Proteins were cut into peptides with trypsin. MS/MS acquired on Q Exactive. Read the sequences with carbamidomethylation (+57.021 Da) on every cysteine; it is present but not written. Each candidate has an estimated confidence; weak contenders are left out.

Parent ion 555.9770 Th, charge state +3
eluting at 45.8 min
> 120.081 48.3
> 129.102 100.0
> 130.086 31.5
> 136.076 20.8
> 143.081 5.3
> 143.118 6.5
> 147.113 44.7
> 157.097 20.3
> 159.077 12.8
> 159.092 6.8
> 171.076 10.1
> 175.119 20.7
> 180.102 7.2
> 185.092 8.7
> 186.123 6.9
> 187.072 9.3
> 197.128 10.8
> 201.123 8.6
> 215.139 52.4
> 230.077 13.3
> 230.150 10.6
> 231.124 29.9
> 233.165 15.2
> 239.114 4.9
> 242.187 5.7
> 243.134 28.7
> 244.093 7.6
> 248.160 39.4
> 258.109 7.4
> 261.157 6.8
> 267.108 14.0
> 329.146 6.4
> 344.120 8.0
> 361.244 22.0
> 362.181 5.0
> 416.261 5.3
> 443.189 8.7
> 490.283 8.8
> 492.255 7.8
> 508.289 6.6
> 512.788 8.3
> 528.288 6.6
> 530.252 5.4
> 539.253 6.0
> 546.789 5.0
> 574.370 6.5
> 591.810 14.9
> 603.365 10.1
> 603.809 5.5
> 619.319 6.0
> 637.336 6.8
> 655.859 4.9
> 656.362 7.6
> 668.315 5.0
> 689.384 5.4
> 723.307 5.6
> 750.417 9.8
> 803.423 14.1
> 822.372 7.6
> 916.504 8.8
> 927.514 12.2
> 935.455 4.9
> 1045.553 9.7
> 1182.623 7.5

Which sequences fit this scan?
IEIKHEINDNVLTK
Estimated probability: 0.99
Lower-ranked matches: none

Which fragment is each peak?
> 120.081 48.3 none
> 129.102 100.0 y(1)-H2O
> 130.086 31.5 y(1)-NH3
> 136.076 20.8 none
> 143.081 5.3 none
> 143.118 6.5 none
> 147.113 44.7 y(1)
> 157.097 20.3 none
> 159.077 12.8 none
> 159.092 6.8 none
> 171.076 10.1 none
> 175.119 20.7 none
> 180.102 7.2 none
> 185.092 8.7 none
> 186.123 6.9 none
> 187.072 9.3 none
> 197.128 10.8 none
> 201.123 8.6 none
> 215.139 52.4 a(2)
> 230.077 13.3 none
> 230.150 10.6 y(2)-H2O
> 231.124 29.9 none
> 233.165 15.2 none
> 239.114 4.9 none
> 242.187 5.7 none
> 243.134 28.7 b(2)
> 244.093 7.6 none
> 248.160 39.4 y(2)
> 258.109 7.4 none
> 261.157 6.8 none
> 267.108 14.0 none
> 329.146 6.4 internal-DNV
> 344.120 8.0 internal-NDN
> 361.244 22.0 y(3)
> 362.181 5.0 none
> 416.261 5.3 none
> 443.189 8.7 internal-NDNV
> 490.283 8.8 none
> 492.255 7.8 none
> 508.289 6.6 internal-EIKH
> 512.788 8.3 none
> 528.288 6.6 none
> 530.252 5.4 none
> 539.253 6.0 none
> 546.789 5.0 b(9)++
> 574.370 6.5 none
> 591.810 14.9 y(10)++
> 603.365 10.1 b(5)-H2O
> 603.809 5.5 b(10)++
> 619.319 6.0 none
> 637.336 6.8 none
> 655.859 4.9 y(11)++
> 656.362 7.6 y(11)++ isotope
> 668.315 5.0 none
> 689.384 5.4 y(6)
> 723.307 5.6 none
> 750.417 9.8 b(6)
> 803.423 14.1 y(7)
> 822.372 7.6 none
> 916.504 8.8 y(8)
> 927.514 12.2 none
> 935.455 4.9 none
> 1045.553 9.7 y(9)
> 1182.623 7.5 y(10)

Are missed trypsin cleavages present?
Missed cleavages: 1; C-terminal to K4.

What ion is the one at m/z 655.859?
That's y(11)++ at m/z 655.859, in other words the last 11 residues (KHEINDNVLTK), charge 2+.

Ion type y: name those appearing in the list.
y1, y2, y3, y6, y7, y8, y9, y10 and y11.